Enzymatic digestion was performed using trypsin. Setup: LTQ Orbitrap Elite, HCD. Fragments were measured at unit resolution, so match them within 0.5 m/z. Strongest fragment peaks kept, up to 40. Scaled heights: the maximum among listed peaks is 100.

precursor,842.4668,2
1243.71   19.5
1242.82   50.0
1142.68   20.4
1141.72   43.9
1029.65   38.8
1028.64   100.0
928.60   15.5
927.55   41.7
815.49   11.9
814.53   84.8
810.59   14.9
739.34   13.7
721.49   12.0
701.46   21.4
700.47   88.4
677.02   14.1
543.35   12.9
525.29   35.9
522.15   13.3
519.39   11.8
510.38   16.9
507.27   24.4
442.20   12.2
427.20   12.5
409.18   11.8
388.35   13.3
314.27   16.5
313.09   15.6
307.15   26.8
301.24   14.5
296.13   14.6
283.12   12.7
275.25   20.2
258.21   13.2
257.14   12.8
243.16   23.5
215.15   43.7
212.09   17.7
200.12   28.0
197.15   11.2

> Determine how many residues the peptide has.
A total of 15 residues.

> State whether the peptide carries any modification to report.
None to report.

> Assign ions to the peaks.
y2 +QK at 275.25, y3 +I at 388.35, y6 +PNT at 700.47, y7 +N at 814.53, y8 +I at 927.55, y9 +T at 1028.64, y10 +L at 1141.72, y11 +T at 1242.82, y13++ +AQ at 721.49, b2 +EL at 243.16, b3 +A at 314.27, b4 +Q at 442.20, b5 +T at 543.35, y2-H2O at 257.14, y2-NH3 at 258.21, y12-H2O++ at 677.02, b3-H2O at 296.13, b5-H2O at 525.29, a2 at 215.15, y6 isotope at 701.46, y7 isotope at 815.49, y8 isotope at 928.60, y9 isotope at 1029.65, y10 isotope at 1142.68, y11 isotope at 1243.71

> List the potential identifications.
#1 ELAQTLTINPNTIQK, probability 99%

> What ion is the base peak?
Assignment for m/z 1028.64: y9, i.e. the last 9 residues (TINPNTIQK), charge 1+.

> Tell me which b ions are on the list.
b2, b3, b4 and b5.

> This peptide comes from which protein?
Transcriptional regulator, GntR family (Ccel_2604, B8I6U0, Ruminiclostridium cellulolyticum), residues 40 to 54.

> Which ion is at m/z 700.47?
The ion y6 gives the peak at m/z 700.47; it corresponds to the last 6 residues (PNTIQK), charge 1+.